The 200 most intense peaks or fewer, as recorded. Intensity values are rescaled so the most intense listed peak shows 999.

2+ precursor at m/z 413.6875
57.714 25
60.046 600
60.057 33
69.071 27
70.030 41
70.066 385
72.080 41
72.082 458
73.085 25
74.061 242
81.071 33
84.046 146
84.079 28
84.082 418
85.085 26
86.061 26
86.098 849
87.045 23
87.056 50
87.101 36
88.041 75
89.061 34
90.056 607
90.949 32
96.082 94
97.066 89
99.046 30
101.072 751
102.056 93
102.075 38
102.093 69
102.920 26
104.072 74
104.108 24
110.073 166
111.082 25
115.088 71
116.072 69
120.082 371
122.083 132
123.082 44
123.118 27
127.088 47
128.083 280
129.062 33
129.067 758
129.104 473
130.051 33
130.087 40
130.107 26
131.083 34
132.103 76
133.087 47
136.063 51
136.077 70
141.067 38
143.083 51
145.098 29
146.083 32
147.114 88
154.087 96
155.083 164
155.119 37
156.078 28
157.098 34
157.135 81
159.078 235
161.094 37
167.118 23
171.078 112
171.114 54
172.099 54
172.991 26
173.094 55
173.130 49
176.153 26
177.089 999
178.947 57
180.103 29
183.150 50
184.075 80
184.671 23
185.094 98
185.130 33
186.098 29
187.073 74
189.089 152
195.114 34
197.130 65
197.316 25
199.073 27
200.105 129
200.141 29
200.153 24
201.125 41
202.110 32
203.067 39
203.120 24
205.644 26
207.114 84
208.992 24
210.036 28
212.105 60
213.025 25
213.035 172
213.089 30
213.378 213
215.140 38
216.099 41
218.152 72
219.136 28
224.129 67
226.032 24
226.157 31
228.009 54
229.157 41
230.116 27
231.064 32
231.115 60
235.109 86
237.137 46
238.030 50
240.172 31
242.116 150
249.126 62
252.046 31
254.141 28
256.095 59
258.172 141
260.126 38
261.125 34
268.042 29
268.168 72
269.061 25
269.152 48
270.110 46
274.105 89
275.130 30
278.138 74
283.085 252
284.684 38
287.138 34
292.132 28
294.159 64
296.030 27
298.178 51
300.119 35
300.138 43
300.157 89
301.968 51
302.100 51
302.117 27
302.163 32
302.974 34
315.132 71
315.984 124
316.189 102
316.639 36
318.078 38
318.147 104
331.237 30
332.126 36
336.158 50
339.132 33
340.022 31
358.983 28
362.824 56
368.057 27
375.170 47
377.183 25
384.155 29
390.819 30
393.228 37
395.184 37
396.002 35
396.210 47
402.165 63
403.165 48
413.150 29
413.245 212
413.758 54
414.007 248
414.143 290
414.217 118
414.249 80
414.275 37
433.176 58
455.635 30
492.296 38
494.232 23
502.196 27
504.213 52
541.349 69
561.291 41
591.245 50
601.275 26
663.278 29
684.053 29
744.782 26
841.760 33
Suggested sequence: GAADSFTSA (99%)
Elemental formula: C34H51N9O15
Precursor mass error: +12.1 ppm
Cleavages seen: 7 of 8
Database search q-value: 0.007
Source protein: Proliferation marker protein Ki-67 (MKI67, P46013)
Precursor neutral mass: 825.360 Da
Residues whose order the peaks leave open: G1-A2
Peak identities: imm(S) at 60.046; imm(T) at 74.061; imm(D) at 88.041; y1 at 90.056; a2 at 101.072; a2 iso1 at 102.075; imm(F) at 120.082; b2 at 129.067; y2-H2O at 159.078; y2 at 177.089; b3 at 200.105; internal ADS-H2O at 256.095; y3-H2O at 260.126; internal ADS at 274.105; y3 at 278.138; a4 at 287.138; b4 at 315.132; internal SFT-H2O at 318.147; internal SFT at 336.158; b5-H2O at 384.155; b5 at 402.165; y5-H2O at 494.232

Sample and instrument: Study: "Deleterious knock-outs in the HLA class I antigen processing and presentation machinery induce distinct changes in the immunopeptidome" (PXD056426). Sample: Homo sapiens. The sample: strain: HAP1; material: cultured cells; extract: HLA class I immunopeptides (W6/32 immunoprecipitation). The peptides were analyzed without enzymatic digestion. The peptide ions were fragmented by HCD; the mass spectrometer was Q Exactive HF.